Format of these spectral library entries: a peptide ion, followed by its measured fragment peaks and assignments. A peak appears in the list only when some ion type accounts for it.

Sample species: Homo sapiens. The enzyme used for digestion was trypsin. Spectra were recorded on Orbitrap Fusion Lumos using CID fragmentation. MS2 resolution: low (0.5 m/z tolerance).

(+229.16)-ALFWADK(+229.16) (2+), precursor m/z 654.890
* 273.3   9.2 [a(1)]
* 301.2   25.0 [b(1)]
* 376.3   90.5 [y(1)]
* 386.3   5.9 [a(2)]
* 414.3   32.3 [b(2)]
* 491.4   14.4 [y(2)]
* 533.4   9.4 [a(3)]
* 561.3   46.9 [b(3)]
* 645.9   22.3 [prec-H2O++]
* 719.6   6.9 [a(4)]
* 747.6   25.1 [b(4)]
* 748.5   49.4 [y(4)]
* 818.6   13.5 [b(5)]
* 895.6   47.4 [y(5)]
* 933.5   100.0 [b(6)]
* 934.4   4.8 [b(6) M+1]
* 1008.6   30.5 [y(6)]
Assignment confidence: 0.99

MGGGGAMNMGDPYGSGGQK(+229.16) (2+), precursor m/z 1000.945
* 376.3   3.8 [y(1)]
* 431.3   2.1 [b(6)]
* 504.4   1.8 [y(2)]
* 544.2   2.5 [b(7)-H2O]
* 561.4   3.7 [y(3)]
* 562.2   3.8 [b(7)]
* 618.4   11.5 [y(4)]
* 659.3   10.3 [b(8)-NH3]
* 676.4   6.3 [b(8)]
* 705.4   8.5 [y(5)]
* 762.5   33.8 [y(6)]
* 786.0   2.3 [y(13)++]
* 789.3   6.4 [b(9)-H2O]
* 790.3   8.2 [b(9)-NH3]
* 791.2   2.2 [b(9)-NH3 M+1]
* 807.4   7.7 [b(9)]
* 846.4   1.8 [b(10)-H2O]
* 847.5   2.5 [b(10)-NH3]
* 864.4   3.1 [b(10)]
* 907.1   6.3 [y(17)++]
* 925.6   4.0 [y(7)]
* 961.4   4.5 [b(11)-H2O]
* 962.4   8.2 [b(11)-NH3]
* 979.4   45.3 [b(11)]
* 980.4   4.4 [b(11) M+1]
* 1022.6   100.0 [y(8)]
* 1023.7   5.2 [y(8) M+1]
* 1137.7   10.1 [y(9)]
* 1194.7   45.7 [y(10)]
* 1195.8   2.7 [y(10) M+1]
* 1221.5   2.2 [b(13)-H2O]
* 1222.4   4.3 [b(13)-NH3]
* 1239.6   14.5 [b(13)]
* 1240.6   1.7 [b(13) M+1]
* 1296.5   5.0 [b(14)]
* 1325.7   21.7 [y(11)]
* 1365.6   2.9 [b(15)-H2O]
* 1383.6   4.7 [b(15)]
* 1422.6   1.7 [b(16)-H2O]
* 1439.8   23.6 [y(12)]
* 1440.6   3.2 [b(16)]
* 1570.8   8.5 [y(13)]
* 1625.7   5.2 [b(18)]
Assignment confidence: 0.99

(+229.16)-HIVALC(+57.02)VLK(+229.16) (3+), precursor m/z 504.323
* 294.7   2.7 [y(3)++]
* 325.8   15.8 [b(4)++]
* 374.9   14.0 [y(4)++]
* 376.4   64.0 [y(1)]
* 377.3   3.1 [y(1) M+1]
* 382.3   20.7 [b(5)++]
* 431.4   10.7 [y(5)++]
* 452.4   2.5 [a(2)]
* 462.3   81.0 [b(6)++]
* 489.4   100.0 [y(2)]
* 490.5   4.4 [y(2) M+1]
* 498.4   10.3 [prec-H2O+++]
* 511.9   30.0 [b(7)++]
* 516.3   3.8 [y(7)++]
* 568.4   64.4 [b(8)++]
* 579.5   6.3 [b(3)]
* 580.4   1.2 [b(3) M+1]
* 588.5   31.4 [y(3)]
* 589.5   2.5 [y(3) M+1]
* 650.4   14.4 [b(4)]
* 651.5   1.5 [b(4) M+1]
* 748.5   13.5 [y(4)]
* 749.5   1.8 [y(4) M+1]
* 763.6   15.5 [b(5)]
* 764.5   2.0 [b(5) M+1]
* 923.6   4.6 [b(6)]
* 1022.6   1.5 [b(7)]
Assignment confidence: 0.99